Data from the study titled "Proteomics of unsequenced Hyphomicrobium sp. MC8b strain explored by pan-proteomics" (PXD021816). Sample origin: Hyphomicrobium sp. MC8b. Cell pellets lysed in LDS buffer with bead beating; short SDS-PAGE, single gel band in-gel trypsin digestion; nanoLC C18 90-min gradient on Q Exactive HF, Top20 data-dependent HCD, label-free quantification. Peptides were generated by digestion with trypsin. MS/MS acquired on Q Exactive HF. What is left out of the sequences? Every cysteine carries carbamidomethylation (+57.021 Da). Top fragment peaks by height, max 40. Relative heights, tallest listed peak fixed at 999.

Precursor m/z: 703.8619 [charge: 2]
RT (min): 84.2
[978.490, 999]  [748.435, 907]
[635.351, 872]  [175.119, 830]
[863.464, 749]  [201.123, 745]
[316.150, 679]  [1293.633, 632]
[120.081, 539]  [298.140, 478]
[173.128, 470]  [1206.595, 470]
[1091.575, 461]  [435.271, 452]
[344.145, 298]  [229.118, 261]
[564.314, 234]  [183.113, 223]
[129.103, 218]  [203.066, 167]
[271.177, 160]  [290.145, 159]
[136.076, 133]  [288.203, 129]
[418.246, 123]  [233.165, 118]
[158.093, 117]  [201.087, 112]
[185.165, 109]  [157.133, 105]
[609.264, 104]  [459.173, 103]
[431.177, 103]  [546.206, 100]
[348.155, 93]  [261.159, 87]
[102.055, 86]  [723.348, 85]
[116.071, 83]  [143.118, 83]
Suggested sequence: ISDLDDIAEFLR
Match confidence: very strong
Close rivals: nothing close
Molecular formula: C62H99N15O22; Calculated monoisotopic mass: 1405.7089 Da; Error: +0.2 ppm; Cleavages seen: 11 of 11; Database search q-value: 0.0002; Source protein: Transcription-repair-coupling factor (mfd, N0BAZ9); Location: 830-841; Order taken from the database: none
Annotation: 175.119 (y1 +R), 288.203 (y2 +L), 435.271 (y3 +F), 564.314 (y4 +E), 635.351 (y5 +A), 748.435 (y6 +I), 863.464 (y7 +D), 978.490 (y8 +D), 1091.575 (y9 +L), 1206.595 (y10 +D), 1293.633 (y11 +S), 201.123 (b2 +IS), 316.150 (b3 +D), 158.093 (y1-NH3), 271.177 (y2-NH3), 418.246 (y3-NH3), 183.113 (b2-H2O), 298.140 (b3-H2O), 173.128 (a2), 201.087 (int AE), 203.066 (int SD), 229.118 (int DL), 233.165 (int FL-CO), 261.159 (int FL), 344.145 (int DLD), 348.155 (int AEF), 431.177 (int SDLD), 459.173 (int DLDD), 102.055 (immonium E), 120.081 (immonium F)